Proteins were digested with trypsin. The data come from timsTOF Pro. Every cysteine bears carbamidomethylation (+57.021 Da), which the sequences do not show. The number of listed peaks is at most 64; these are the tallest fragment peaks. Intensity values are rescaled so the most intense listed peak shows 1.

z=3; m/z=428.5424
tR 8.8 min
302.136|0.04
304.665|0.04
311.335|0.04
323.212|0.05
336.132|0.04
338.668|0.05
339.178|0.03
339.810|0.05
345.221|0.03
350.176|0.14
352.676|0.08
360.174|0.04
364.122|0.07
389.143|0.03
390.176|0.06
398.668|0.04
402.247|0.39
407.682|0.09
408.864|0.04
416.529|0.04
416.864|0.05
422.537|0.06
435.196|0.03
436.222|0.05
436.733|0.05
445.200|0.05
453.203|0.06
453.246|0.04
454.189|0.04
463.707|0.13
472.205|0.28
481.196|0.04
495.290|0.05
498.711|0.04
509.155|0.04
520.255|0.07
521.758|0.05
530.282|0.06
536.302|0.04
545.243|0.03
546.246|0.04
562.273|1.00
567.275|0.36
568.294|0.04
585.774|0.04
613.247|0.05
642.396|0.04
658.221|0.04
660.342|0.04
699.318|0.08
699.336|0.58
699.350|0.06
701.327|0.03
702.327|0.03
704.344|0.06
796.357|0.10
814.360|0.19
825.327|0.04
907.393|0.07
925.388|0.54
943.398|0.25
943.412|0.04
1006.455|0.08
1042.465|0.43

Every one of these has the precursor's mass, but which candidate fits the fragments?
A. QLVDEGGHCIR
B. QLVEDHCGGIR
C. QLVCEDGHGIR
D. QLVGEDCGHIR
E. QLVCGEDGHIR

QLVEDHCGGIR, choice B. Matched fragment ions of the b and y series: 6 for A, 11 for B, 5 for C, 4 for D and 4 for E.

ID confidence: firm
Matched peaks: b3-H2O = 323.212, y3 = 345.221, y6(2+) = 350.176, b6-H2O(2+) = 352.676, y4 = 402.247, y7(2+) = 407.682, precursor-H2O(3+) = 422.537, y8(2+) = 472.205, b9(2+) = 498.711, y5-NH3 = 545.243, b10-H2O(2+) = 546.246, y5 = 562.273, b5-H2O = 567.275, y6 = 699.336, b6-H2O = 704.344, y7-H2O = 796.357, y7 = 814.360, y8-H2O = 925.388, y8 = 943.412, y9 = 1042.465